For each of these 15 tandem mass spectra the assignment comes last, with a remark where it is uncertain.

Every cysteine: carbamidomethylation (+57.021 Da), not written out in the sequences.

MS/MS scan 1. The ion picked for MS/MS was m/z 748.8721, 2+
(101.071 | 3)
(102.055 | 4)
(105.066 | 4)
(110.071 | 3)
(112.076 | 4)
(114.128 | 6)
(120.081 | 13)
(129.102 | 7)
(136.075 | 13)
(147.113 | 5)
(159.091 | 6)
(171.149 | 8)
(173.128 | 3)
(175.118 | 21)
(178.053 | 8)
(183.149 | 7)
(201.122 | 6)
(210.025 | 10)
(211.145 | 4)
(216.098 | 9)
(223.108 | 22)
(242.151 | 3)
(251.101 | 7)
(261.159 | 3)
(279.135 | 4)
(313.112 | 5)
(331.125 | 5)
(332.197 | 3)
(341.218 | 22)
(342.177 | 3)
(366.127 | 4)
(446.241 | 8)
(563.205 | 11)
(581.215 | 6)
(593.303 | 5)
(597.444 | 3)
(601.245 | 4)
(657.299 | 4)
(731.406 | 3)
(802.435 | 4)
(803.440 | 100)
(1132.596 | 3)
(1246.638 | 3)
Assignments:
175.118: y1
446.241: y4
593.303: y5
803.440: y7
1246.638: y11
251.101: b2
366.127: b3
581.215: b5
342.177: y3-NH3
563.205: b5-H2O
223.108: a2
183.149: int. IP-CO
211.145: int. IP
216.098: int. NT
261.159: int. LF
313.112: int. DNT-H2O
331.125: int. DNT
120.081: F immonium
136.075: Y immonium
Best candidate: SYDNTIPLFSPSR (very strong, 99%)

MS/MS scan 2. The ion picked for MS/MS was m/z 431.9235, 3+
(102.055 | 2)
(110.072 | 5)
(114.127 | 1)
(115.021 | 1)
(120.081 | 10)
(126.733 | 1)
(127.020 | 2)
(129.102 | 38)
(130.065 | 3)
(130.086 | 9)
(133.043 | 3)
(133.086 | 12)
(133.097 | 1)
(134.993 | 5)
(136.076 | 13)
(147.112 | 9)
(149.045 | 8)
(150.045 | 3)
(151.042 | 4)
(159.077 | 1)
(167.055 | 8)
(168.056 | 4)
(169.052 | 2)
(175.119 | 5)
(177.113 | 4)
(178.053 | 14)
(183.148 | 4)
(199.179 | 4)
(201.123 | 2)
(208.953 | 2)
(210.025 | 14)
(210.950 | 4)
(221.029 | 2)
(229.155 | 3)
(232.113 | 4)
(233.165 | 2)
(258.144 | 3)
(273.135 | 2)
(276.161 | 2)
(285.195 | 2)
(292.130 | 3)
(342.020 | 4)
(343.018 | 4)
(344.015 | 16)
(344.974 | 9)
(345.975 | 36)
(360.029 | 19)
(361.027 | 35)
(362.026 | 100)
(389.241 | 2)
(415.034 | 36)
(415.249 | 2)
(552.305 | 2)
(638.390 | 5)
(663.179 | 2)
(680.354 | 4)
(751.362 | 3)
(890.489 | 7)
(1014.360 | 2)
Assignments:
147.112: y1
276.161: y2
389.241: y3
552.305: y4
680.354: y6
890.489: y8
129.102: y1-H2O
130.086: y1-NH3
258.144: y2-H2O
102.055: E immonium
120.081: F immonium
136.076: Y immonium
Best candidate: KFKPLGAYLEK (strong, 90%)

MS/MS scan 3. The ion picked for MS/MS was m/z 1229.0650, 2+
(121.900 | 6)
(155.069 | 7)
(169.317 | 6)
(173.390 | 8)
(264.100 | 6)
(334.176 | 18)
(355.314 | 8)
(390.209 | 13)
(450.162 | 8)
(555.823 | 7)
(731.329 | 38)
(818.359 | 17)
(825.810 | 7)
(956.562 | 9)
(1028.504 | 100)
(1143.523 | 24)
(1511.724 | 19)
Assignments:
390.209: y4
731.329: y7
818.359: y8
1028.504: y10
1143.523: y11
1511.724: y15
334.176: b3
450.162: int. YDGN
Best candidate: YLGYYDGNPASLDPLSPEDSAGR (strong, 90%)

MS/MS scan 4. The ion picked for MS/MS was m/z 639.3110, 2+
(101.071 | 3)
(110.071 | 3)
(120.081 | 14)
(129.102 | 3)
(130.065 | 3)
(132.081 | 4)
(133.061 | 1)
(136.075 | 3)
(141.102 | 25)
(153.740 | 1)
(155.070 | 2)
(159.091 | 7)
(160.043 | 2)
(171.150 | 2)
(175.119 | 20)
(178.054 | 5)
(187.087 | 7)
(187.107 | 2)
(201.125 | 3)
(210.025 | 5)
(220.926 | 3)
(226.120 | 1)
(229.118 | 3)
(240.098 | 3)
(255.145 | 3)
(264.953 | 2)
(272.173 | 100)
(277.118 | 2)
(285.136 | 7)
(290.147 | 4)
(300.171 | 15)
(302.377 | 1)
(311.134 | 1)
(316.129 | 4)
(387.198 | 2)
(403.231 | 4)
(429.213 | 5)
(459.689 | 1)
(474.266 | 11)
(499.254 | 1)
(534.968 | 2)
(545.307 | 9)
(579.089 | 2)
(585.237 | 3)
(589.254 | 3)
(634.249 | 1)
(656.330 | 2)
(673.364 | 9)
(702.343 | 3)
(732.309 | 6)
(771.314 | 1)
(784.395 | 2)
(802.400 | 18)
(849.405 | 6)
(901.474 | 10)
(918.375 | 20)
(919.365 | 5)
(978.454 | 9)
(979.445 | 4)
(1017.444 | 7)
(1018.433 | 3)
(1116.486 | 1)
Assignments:
175.119: y1
272.173: y2
387.198: y3
589.254: y5
702.343: y6
849.405: y7
978.454: y8
300.171: b2
429.213: b3
255.145: y2-NH3
201.125: int. LS
277.118: int. EF
316.129: int. WE
120.081: F immonium
159.091: W immonium
Best candidate: LWEFLSDDPR (very strong, 99%)

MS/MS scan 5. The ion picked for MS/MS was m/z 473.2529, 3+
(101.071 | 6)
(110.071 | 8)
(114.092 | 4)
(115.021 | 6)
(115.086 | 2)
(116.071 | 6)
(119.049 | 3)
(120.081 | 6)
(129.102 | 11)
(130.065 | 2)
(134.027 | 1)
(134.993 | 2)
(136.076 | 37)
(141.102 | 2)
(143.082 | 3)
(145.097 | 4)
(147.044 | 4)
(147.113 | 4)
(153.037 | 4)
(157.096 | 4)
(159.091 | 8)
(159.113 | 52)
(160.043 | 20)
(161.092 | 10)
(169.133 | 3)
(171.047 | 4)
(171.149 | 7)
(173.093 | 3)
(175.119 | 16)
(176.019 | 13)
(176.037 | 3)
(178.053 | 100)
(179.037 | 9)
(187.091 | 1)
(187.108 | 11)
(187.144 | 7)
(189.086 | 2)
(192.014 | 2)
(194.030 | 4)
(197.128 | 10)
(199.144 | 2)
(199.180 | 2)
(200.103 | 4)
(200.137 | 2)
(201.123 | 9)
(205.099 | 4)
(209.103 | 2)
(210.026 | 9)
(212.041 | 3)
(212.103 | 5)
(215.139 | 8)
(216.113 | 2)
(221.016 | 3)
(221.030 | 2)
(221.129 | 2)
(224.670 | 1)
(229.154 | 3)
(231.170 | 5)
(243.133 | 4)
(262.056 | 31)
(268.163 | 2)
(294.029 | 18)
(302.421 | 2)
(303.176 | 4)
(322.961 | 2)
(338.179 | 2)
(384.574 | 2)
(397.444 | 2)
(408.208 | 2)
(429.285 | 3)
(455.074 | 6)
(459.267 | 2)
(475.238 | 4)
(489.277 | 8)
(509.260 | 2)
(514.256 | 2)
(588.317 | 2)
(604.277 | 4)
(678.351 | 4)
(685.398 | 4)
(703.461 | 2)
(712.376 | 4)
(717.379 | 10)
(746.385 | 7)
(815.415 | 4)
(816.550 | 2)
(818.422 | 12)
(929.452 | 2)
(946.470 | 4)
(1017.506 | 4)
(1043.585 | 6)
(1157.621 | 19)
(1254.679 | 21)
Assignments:
175.119: y1
338.179: y2
475.238: y3
604.277: y4
717.379: y5
818.422: y6
946.470: y7
1017.506: y8
509.260: y8^2
187.108: b2
929.452: y7-NH3
159.113: a2
101.071: Q immonium
110.071: H immonium
136.076: Y immonium
Best candidate: SVLTAQTIEHYR (very strong, 99%)

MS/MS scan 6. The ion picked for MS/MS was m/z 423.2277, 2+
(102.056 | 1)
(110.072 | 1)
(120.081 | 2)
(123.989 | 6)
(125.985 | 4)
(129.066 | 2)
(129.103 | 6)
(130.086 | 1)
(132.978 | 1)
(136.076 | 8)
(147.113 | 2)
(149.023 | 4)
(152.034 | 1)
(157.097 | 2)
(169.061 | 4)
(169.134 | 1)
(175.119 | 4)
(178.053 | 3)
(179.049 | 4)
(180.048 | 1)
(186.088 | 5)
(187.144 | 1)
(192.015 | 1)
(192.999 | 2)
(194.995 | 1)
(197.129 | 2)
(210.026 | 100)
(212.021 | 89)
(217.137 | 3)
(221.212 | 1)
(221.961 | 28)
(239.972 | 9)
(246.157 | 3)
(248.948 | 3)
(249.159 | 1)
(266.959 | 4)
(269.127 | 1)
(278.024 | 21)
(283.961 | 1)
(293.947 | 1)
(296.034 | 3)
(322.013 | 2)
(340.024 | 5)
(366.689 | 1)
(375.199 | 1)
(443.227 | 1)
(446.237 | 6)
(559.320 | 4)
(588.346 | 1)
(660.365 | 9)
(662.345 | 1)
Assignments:
175.119: y1
246.157: y2
375.199: y3
446.237: y4
559.320: y5
660.365: y6
186.088: b2
169.061: b2-NH3
269.127: b3-H2O
102.056: E immonium
Best candidate: GQTLAEAR (strong, 90%)

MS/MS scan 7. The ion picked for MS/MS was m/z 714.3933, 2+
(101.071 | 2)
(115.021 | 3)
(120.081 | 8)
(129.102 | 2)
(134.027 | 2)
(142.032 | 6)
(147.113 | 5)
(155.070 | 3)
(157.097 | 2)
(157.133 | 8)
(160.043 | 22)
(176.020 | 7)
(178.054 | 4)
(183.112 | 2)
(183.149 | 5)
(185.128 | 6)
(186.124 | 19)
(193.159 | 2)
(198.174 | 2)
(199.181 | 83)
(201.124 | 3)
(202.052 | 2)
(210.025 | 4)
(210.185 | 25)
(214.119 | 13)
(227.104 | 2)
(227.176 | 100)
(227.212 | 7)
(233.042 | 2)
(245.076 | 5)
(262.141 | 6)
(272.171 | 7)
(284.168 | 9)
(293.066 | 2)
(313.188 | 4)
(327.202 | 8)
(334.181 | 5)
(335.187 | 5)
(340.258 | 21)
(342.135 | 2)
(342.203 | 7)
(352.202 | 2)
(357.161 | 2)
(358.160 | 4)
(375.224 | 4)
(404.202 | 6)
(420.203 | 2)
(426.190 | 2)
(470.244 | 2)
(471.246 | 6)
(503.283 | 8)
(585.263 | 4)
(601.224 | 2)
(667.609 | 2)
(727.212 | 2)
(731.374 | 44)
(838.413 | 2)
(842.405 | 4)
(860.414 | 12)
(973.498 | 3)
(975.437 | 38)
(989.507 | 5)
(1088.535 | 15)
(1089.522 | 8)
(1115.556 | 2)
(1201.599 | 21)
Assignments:
147.113: y1
262.141: y2
375.224: y3
503.283: y5
731.374: y7
860.414: y8
975.437: y9
1088.535: y10
1201.599: y11
227.176: b2
340.258: b3
129.102: y1-H2O
842.405: y8-H2O
199.181: a2
157.133: int. AL-CO
185.128: int. AL
227.104: int. EP
245.076: int. DE
342.203: int. LLD
357.161: int. PMGA
358.160: int. LDE
470.244: int. PMGAL
471.246: int. LLDE
Best candidate: LLLLDEPMGALDK (very strong, 99%)

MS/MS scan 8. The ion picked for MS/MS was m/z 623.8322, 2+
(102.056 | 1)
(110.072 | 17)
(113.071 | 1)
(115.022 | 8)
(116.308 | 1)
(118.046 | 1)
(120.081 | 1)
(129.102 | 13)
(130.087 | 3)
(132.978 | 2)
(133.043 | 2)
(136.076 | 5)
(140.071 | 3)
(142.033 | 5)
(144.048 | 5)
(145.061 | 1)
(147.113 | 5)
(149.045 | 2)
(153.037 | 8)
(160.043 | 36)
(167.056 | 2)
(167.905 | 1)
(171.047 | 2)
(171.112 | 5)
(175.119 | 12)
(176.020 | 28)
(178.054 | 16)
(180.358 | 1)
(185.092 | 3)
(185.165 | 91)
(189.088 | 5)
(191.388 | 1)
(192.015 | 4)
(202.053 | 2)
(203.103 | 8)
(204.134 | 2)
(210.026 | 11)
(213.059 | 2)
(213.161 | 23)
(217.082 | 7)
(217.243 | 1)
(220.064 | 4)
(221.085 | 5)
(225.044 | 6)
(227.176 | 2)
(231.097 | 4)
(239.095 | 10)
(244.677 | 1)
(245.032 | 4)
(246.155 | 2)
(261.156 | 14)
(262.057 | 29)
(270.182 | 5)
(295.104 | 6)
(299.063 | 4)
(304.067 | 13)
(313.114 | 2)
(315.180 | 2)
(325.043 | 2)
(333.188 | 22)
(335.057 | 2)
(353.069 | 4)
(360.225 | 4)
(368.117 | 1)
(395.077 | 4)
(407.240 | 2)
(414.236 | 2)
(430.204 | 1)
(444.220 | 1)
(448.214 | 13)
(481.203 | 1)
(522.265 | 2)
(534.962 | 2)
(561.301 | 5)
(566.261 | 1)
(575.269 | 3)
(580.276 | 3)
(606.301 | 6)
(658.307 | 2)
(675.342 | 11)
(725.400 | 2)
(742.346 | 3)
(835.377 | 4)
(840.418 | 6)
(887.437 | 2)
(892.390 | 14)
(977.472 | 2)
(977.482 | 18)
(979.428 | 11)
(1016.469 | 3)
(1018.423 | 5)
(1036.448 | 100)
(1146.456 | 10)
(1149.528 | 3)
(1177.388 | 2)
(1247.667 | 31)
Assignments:
147.113: y1
204.134: y2
261.156: y3
360.225: y4
725.400: y7
840.418: y8
977.482: y9
171.112: b2
270.182: b3
407.240: b4
522.265: b5
887.437: b8
444.220: b8^2
129.102: y1-H2O
130.087: y1-NH3
102.056: E immonium
110.072: H immonium
Best candidate: LGVHDVEHVGGK (strong, 90%)

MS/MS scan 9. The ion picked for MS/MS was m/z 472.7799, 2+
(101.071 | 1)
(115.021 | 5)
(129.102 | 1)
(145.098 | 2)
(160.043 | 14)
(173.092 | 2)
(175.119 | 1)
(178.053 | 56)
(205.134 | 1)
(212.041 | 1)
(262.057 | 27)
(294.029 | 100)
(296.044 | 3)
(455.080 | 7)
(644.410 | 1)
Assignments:
175.119: y1
644.410: y5
173.092: b2
145.098: a2
101.071: Q immonium
Best candidate: TAQLDKLR (strong, 90%)

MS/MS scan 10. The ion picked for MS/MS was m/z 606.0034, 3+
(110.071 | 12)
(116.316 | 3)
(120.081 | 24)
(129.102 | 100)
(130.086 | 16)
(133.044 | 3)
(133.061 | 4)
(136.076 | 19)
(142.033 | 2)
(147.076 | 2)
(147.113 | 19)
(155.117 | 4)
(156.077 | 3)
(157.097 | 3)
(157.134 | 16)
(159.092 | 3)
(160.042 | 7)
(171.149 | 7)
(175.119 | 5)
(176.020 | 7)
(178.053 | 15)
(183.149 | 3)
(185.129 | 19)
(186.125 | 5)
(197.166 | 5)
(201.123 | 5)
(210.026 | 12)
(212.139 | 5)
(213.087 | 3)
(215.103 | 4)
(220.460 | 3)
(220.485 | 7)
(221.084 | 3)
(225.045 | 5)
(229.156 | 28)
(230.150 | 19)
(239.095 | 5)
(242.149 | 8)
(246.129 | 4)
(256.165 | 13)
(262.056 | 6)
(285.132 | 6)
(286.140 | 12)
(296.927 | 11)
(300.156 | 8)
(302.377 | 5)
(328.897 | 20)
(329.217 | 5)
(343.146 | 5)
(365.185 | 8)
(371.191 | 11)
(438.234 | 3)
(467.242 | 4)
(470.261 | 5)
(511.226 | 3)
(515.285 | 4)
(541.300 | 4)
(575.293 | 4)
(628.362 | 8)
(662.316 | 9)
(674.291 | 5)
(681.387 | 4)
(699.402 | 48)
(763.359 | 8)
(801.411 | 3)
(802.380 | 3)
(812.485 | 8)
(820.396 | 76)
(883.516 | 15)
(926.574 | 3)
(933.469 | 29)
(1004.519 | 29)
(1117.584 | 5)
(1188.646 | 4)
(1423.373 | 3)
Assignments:
147.113: y1
438.234: y4
575.293: y5
662.316: y6
763.359: y7
820.396: y8
933.469: y9
467.242: y9^2
1004.519: y10
1117.584: y11
1188.646: y12
230.150: b2
329.217: b3
515.285: b5
628.362: b6
699.402: b7
812.485: b8
883.516: b9
129.102: y1-H2O
130.086: y1-NH3
147.076: y2-NH3^2
802.380: y8-H2O
212.139: b2-H2O
681.387: b7-H2O
157.134: int. AL-CO
185.129: int. AL
215.103: int. VD
242.149: int. AIG
256.165: int. ALA
286.140: int. VDA
300.156: int. DAL
371.191: int. DALA
110.071: H immonium
136.076: Y immonium
Best candidate: TKVDALAIAIGTSHGAYK (very strong, 99%)

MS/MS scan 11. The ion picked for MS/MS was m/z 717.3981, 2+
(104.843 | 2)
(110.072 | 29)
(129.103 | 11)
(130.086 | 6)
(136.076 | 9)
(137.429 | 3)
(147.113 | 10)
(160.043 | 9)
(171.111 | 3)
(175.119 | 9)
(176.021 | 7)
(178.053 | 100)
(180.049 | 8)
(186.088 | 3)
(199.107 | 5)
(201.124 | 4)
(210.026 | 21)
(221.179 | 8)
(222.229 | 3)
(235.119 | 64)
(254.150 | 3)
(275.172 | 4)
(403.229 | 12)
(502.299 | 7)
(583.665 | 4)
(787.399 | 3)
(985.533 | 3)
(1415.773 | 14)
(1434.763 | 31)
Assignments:
147.113: y1
275.172: y3
403.229: y5
502.299: y6
985.533: y11
235.119: b2
129.103: y1-H2O
130.086: y1-NH3
201.124: y2-NH3
186.088: int. GAG
110.072: H immonium
Best candidate: HPTLGNNVVVGAGAK (strong, 90%)

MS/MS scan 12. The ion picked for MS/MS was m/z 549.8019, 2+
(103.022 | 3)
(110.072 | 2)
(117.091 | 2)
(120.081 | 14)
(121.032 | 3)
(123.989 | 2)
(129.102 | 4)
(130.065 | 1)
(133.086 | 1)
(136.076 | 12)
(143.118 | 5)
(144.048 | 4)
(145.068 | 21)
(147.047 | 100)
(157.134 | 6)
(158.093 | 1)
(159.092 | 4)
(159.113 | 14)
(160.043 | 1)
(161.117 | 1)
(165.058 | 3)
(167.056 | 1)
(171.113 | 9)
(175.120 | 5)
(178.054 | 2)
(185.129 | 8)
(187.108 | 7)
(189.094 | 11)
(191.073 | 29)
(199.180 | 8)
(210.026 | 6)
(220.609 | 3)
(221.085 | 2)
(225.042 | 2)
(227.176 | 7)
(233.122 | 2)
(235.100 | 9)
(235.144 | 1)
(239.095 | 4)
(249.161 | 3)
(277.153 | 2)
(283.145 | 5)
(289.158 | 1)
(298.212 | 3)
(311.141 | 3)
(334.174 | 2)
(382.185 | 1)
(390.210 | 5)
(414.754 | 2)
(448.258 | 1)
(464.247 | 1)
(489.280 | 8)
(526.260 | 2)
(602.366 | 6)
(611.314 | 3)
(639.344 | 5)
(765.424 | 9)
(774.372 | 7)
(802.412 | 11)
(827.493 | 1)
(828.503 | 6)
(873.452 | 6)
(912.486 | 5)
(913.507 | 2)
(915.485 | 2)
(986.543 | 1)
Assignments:
175.120: y1
390.210: y4
489.280: y5
602.366: y6
765.424: y7
912.486: y8
187.108: b2
334.174: b3
158.093: y1-NH3
159.113: a2
120.081: F immonium
136.076: Y immonium
Best candidate: SVFYLVGSAR (very strong, 99%)

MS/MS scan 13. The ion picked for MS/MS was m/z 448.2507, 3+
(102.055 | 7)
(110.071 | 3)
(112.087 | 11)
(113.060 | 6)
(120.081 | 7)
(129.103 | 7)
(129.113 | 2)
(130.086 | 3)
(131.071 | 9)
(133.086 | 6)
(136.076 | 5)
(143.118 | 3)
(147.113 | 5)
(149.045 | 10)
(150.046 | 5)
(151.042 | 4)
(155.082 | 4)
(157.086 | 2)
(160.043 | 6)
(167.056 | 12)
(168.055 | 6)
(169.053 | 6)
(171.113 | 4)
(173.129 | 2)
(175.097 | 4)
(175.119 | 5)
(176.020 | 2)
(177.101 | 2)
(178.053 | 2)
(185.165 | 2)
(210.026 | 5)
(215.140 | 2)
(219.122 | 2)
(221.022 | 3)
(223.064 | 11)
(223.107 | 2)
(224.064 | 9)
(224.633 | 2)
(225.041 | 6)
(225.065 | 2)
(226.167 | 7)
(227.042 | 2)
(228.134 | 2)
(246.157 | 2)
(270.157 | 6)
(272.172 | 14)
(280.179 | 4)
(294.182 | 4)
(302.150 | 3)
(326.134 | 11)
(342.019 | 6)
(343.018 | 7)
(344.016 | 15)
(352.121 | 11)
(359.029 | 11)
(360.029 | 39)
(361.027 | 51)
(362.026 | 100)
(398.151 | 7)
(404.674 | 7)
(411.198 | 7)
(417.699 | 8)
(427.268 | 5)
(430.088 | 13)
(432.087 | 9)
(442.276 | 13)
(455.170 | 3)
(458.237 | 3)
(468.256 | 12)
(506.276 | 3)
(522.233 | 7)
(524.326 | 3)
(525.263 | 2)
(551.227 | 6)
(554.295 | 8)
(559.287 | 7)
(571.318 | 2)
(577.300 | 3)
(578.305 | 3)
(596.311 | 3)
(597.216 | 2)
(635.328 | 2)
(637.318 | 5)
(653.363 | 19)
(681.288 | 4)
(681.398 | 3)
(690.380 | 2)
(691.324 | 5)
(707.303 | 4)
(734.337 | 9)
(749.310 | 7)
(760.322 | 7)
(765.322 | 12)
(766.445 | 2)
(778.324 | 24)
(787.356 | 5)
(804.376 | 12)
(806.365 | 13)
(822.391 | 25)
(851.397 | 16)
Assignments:
147.113: y1
294.182: y2
224.633: y4^2
577.300: y5
690.380: y6
554.295: b5
653.363: b6
766.445: b7
129.103: y1-H2O
130.086: y1-NH3
102.055: E immonium
120.081: F immonium
Best candidate: KPQAEVIEPGFK (strong, 90%)

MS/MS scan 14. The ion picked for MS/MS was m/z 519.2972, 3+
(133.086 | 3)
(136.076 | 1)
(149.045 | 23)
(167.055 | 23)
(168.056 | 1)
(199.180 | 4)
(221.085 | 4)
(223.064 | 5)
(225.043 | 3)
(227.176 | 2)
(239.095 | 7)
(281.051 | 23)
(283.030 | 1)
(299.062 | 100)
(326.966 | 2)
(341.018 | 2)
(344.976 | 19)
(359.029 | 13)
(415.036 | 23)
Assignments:
227.176: b2
199.180: a2
Best candidate: LLLLDEPMGALDKK (weak, 60%)

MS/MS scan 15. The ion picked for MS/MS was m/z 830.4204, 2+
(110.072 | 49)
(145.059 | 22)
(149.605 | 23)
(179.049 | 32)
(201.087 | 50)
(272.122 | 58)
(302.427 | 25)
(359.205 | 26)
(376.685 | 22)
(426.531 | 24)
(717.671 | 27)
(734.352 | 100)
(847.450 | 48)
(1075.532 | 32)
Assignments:
359.205: y3
734.352: y6
847.450: y7
1075.532: y9
201.087: b2
272.122: b3
Best candidate: AEAALEDLLNNFPSR (strong, 90%)

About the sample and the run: Enzyme: trypsin. Data acquired on Orbitrap Fusion. The software merged each recognised isotope cluster into one peak at charge 1.